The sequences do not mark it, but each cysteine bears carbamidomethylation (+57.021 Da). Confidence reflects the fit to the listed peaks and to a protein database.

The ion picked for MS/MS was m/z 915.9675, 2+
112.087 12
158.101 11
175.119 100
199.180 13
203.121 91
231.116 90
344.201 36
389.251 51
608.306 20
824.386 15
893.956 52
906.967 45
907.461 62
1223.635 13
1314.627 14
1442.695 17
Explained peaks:
175.119: y1 +R
389.251: y3 +LT
1223.635: y10
231.116: b2 +MV
344.201: b3 +L
608.306: b5 +LE[+21.9819]
824.386: b7 +SE
1442.695: b12
203.121: a2
906.967: p-H2O++
907.461: p-NH3++
112.087: immonium R-NH3
Top candidate: MVLLESEQFLTELTR with a sodium ion in place of a proton (+21.982 Da) (unlocalised)
Confidence: low, 40%

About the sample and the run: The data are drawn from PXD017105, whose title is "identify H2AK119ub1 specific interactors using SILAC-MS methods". Material from Homo sapiens was analysed. Sample details: strain: HEK293T; material: nuclear extract pull-down; extract: mononucleosome pull-down, in-gel digest; bait: H2AK119ub1 mononucleosome and unmodified H2A mononucleosome mixed. Proteolysis: trypsin. Acquired on Q Exactive with HCD.